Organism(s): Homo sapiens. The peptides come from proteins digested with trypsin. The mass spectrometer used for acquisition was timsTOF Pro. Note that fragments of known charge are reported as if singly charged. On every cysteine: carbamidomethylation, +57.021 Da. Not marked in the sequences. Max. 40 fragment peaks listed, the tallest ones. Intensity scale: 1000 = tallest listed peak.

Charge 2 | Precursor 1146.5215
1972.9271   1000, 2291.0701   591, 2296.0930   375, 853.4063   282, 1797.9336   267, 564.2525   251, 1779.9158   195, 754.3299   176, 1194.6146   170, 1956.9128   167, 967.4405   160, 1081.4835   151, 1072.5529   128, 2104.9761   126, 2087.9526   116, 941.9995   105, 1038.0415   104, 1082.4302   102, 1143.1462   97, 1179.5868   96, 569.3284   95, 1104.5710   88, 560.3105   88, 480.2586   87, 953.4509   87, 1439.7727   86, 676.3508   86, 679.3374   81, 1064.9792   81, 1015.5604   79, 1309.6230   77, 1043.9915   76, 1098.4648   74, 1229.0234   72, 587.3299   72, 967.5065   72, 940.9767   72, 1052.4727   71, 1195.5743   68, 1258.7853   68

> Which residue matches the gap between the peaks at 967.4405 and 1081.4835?
Measured gap 114.0430 versus residue mass 114.0429: a match to asparagine (N).

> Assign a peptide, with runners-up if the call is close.
- STMPFLFCNINNVCNFASR - 99%

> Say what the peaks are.
480.2586	y4
754.3299	y6
853.4063	y7
967.4405	y8
1081.4835	y9
1972.9271	y16
1052.4727	y17++
564.2525	b5
1098.4648	b9

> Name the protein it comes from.
Collagen alpha-1(IV) chain (COL4A1, P02462), residues 1498 to 1516.

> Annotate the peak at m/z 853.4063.
Peak m/z 853.4063 -> y7: the last 7 residues (VCNFASR), charge 1+.

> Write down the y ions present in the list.
y4, y6, y7, y8, y9, y16 and y17.

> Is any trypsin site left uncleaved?
No.